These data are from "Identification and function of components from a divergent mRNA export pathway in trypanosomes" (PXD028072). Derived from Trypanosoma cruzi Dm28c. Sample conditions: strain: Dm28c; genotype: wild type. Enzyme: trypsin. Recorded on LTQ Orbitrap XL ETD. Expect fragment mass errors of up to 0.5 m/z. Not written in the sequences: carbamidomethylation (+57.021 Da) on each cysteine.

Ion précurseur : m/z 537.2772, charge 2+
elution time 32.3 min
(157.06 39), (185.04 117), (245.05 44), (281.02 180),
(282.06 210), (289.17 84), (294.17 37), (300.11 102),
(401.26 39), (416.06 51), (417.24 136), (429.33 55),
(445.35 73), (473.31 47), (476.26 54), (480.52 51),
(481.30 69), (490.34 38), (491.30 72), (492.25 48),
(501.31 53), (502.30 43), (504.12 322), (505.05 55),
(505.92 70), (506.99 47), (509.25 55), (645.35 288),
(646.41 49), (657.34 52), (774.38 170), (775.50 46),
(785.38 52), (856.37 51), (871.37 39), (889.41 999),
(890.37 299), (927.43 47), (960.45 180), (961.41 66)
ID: LADEDIQAAK, almost certain
Molecular formula: C45H76N12O18 | Calculated monoisotopic mass: 1072.5401 Da | Precursor error: -0.2 ppm | Matched intensity: 70% | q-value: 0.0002 | Protein match: Mitochondrial processing peptidase (TCDM_08441, V5BGV2) | Position in protein: 24-33 | Taxon: Trypanosoma cruzi | Order not shown by the fragments: D5-I6
Assignments: a2 at 157.06; b2 at 185.04; b3-H2O at 282.06; y3 at 289.17; b3 at 300.11; a4 at 401.26; y4 at 417.24; b4 at 429.33; y8^2 at 445.35; y6 at 645.35; y6 13C at 646.41; b6 at 657.34; y7 at 774.38; y7 13C at 775.50; b7 at 785.38; b8 at 856.37; y8-H2O at 871.37; y8 at 889.41; y8 13C at 890.37; b9 at 927.43; y9 at 960.45; y9 13C at 961.41